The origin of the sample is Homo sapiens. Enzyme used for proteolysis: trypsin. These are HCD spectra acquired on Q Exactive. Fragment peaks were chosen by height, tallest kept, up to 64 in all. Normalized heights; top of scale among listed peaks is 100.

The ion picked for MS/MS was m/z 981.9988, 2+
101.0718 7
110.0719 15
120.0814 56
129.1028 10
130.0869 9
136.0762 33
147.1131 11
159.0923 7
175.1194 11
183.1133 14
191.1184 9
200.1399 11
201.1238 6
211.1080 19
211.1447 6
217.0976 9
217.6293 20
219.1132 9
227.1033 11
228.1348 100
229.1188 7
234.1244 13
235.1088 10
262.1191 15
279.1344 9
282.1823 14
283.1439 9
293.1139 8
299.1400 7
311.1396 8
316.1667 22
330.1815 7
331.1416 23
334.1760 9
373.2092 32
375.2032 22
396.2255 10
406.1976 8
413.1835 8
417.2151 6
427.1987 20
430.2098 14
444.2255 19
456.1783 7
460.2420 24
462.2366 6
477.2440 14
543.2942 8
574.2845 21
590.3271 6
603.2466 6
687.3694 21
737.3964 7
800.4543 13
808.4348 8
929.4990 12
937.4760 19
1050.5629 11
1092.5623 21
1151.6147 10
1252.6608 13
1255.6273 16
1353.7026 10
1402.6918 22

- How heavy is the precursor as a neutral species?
  Result 1961.983 Da; calc: (m/z − 1.00728) × 2.

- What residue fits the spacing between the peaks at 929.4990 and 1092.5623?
  A residue mass of 163.0633, that of tyrosine (Y), matches the observed gap of 163.0633.

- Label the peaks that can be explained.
  y(1) (147.11), y(3) (373.21), y(4) (460.24), y(5) (574.28), y(6) (687.37), y(7) (800.45), y(8) (929.50), y(9) (1092.56), y(10) (1255.63), y(11) (1402.69), b(2) (228.13), b(3) (375.20), b(4) (462.24), y(1)-H2O (129.10), y(1)-NH3 (130.09), b(2)-NH3 (211.11), b(4)-H2O (444.23), b(5)-H2O (543.29), a(2) (200.14), internal FS-H2O (217.10), internal PE (227.10), internal NF-CO (234.12), internal FS (235.11), internal NF (262.12), internal FY-CO (283.14), internal YE (293.11), internal FY (311.14), internal FSV-H2O (316.17), internal FSV (334.18), internal YEI (406.20), internal YYE (456.18), internal FYYE (603.25), F immonium (120.08), Y immonium (136.08)

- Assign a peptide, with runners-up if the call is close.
  LNFSVFYYEILNSPEK (prob. 0.99)